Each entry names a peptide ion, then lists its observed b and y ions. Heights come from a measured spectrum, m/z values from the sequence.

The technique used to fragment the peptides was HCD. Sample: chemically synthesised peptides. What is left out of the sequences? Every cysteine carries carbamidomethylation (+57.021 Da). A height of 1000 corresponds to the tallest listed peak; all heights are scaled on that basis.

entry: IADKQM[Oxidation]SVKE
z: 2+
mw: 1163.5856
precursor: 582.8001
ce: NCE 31
peak_mz: [148.060,185.128,276.155,300.155,375.224,428.250,433.226,462.256,490.740,509.273,526.258,556.309,609.291,703.344,737.350,790.376,865.445,889.445,980.472,1051.509]
RelativeIntensity: [480,340,1000,170,60,70,200,120,490,160,920,140,160,80,210,120,190,640,370,220]
label: ["y1","b2","y2","b3","y3","b4","y7^2","y4","y8^2","b9^2","y9^2","b5","y5","b6","y6","b7","y7","b8","y8","y9"]

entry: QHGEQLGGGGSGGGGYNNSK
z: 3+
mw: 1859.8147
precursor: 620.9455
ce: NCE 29
peak_mz: [147.113,234.145,266.125,290.627,313.151,341.661,347.169,348.188,370.172,375.680,398.683,404.191,427.194,432.702,452.189,461.212,462.231,470.710,499.220,504.728,527.731,556.242,580.247,584.753,625.294,641.295,682.315,693.331,705.324,739.337,750.353,796.358,807.374,853.380,864.396,921.417,940.412,997.433,1008.449,1054.455,1065.471,1111.476,1168.498]
RelativeIntensity: [60,120,80,20,60,30,20,110,90,50,60,90,140,160,120,130,260,140,30,70,20,50,280,50,200,30,390,310,20,610,190,690,160,1000,150,190,270,140,70,90,20,100,160]
label: ["y1","y2","b2","b5^2","y5^2","y6^2","b6^2","y3","y7^2","b7^2","y8^2","b8^2","y9^2","b9^2","b4","b10^2","y4","y10^2","y11^2","b11^2","y12^2","y13^2","b5","y14^2","y5","y15^2","y6","b6","y16^2","y7","b7","y8","b8","y9","b9","b10","y10","y11","b11","y12","b12","y13","y14"]

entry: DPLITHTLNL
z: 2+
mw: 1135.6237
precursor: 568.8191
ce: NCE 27
peak_mz: [132.102,213.087,246.145,326.171,359.229,389.708,439.255,446.250,460.277,462.779,503.272,511.306,540.303,597.336,677.362,698.383,778.409,811.467,891.493,924.551,1005.536]
RelativeIntensity: [290,410,630,1000,30,120,270,200,50,40,560,300,80,120,70,670,210,580,440,290,290]
label: ["y1","b2","y2","b3","y3","b7^2","b4","b8^2","y4","y8^2","b9^2","y9^2","b5","y5","b6","y6","b7","y7","b8","y8","b9"]

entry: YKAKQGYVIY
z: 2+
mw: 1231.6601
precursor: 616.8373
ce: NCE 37
peak_mz: [182.081,292.166,295.165,310.182,363.203,420.224,469.758,491.298,619.356,676.378,839.441,938.509,941.509,1051.594]
RelativeIntensity: [860,440,530,90,290,250,70,160,430,230,590,1000,100,90]
label: ["y1","b2","y2","b5^2","b3","b7^2","b8^2","b4","b5","b6","b7","b8","y8","b9"]

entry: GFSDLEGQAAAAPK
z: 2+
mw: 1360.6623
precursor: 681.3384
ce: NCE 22
peak_mz: [147.113,205.097,244.166,292.129,315.203,386.240,407.156,457.277,478.264,520.240,528.314,535.777,579.293,649.283,652.828,656.373,706.304,713.394,834.363,842.437,905.400,955.521,976.437,1047.474,1070.548,1118.511,1157.580]
RelativeIntensity: [30,200,670,120,410,170,180,160,50,320,200,20,210,300,20,110,40,1000,50,820,50,180,60,140,150,210,190]
label: ["y1","b2","y2","b3","y3","y4","b4","y5","y10^2","b5","y6","y11^2","y12^2","b6","y13^2","y7","b7","y8","b8","y9","b9","y10","b10","b11","y11","b12","y12"]

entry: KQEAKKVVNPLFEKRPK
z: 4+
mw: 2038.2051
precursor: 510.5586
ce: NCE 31
peak_mz: [147.113,244.166,264.684,357.219,374.893,386.203,400.267,402.740,406.753,456.287,457.241,485.633,507.808,513.309,528.362,552.010,561.835,564.830,585.336,595.024,614.364,618.377,631.707,637.711,657.404,663.898,691.911,727.946,804.473,917.557,1014.609]
RelativeIntensity: [80,120,80,200,440,80,160,200,160,80,80,160,440,880,360,160,200,240,200,200,360,200,200,440,400,560,40,160,1000,40,80]
label: ["y1","y2","y4^2","b6^2","b10^3","b3","y3","y6^2","b7^2","b8^2","b4","y12^3","y8^2","b9^2","y4","y14^3","b10^2","y9^2","b5","y15^3","y10^2","b11^2","b16^3","y16^3","y5","y11^2","b12^2","y12^2","y6","y7","y8"]